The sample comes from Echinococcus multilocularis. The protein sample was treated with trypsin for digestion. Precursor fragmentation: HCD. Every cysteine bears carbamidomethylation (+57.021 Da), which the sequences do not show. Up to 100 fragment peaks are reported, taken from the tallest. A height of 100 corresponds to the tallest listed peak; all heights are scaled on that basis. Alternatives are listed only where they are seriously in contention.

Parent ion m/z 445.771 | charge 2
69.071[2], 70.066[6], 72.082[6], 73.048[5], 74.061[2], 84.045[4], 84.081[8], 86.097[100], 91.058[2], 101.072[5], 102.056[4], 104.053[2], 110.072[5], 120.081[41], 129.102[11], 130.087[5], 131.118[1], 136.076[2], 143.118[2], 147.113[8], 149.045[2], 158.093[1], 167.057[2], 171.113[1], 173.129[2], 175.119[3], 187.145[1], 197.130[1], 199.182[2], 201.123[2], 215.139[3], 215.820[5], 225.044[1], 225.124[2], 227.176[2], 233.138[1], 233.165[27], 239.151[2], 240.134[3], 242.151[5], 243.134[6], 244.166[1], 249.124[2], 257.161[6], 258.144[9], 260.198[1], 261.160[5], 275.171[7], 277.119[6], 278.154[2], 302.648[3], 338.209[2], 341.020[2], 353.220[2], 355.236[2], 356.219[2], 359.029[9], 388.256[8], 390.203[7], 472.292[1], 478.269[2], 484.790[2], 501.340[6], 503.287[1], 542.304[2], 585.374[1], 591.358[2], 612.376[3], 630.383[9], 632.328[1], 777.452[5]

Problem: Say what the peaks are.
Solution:
147.113: y1
275.171: y2
388.256: y3
501.340: y4
630.383: y5
777.452: y6
261.160: b2
390.203: b3
503.287: b4
129.102: y1-18
130.087: y1-17
257.161: y2-18
258.144: y2-17
612.376: y5-18
233.165: a2
199.182: int. LL-28
215.139: int. EL-28
225.124: int. EL-18
227.176: int. LL
242.151: int. LQ
243.134: int. EL
249.124: int. FE-28
277.119: int. FE
338.209: int. ELL-18
355.236: int. LLQ
356.219: int. ELL
84.045: Imm-E-18
84.081: Imm-K-17
86.097: Imm-L/I
101.072: Imm-Q
102.056: Imm-E
120.081: Imm-F

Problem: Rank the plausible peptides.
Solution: LFELLQK - secure

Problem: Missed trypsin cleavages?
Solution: Zero.